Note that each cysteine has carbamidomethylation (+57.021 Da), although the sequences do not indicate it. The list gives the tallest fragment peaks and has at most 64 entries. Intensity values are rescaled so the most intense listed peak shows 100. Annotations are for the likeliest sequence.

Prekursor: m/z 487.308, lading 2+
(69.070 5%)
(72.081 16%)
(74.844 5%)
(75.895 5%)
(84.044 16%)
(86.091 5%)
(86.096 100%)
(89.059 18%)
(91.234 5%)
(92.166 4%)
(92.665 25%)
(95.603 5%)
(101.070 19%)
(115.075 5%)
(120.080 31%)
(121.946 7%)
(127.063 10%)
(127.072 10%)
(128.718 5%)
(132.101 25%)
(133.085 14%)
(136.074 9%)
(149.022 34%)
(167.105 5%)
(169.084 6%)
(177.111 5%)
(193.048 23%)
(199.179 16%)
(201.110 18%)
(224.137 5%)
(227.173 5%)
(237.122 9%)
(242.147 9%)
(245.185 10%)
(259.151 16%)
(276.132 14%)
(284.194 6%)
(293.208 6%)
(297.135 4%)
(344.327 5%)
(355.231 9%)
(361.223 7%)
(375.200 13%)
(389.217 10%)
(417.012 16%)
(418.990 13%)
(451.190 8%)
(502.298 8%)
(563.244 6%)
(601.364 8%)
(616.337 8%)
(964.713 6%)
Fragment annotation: 132.101 y(1); 245.185 y(2); 227.173 b(2); 284.194 b(3); 355.231 b(4); 502.298 b(5); 601.364 b(6); 199.179 a(2); 242.147 int(LGA); 276.132 int(GAF); 375.200 int(FVQ); 389.217 int(LGAF); 72.081 immonium V; 84.044 immonium Q-NH3; 86.096 immonium L/I; 101.070 immonium Q; 120.080 immonium F
Putative peptide: ILGAFVQII
Reliability: fairly confident
Chemical formula: C48H80N10O11 | Theoretical neutral mass: 972.6008 Da | Explained intensity: 48% | Bonds covered: 7 of 8 | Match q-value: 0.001 | Source protein: Lactoperoxidase (LPO, P22079) | Taxon: Homo sapiens | Observed mass: 972.601 Da | Specificity: one end was not made by the enzyme | Order not shown by the fragments: none

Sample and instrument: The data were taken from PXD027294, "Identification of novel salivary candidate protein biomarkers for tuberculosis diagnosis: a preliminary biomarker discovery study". Source species: Homo sapiens. Sample details: material: saliva. Cleavage enzyme: trypsin. Instrument used: Q Exactive. Fragmentation used: HCD.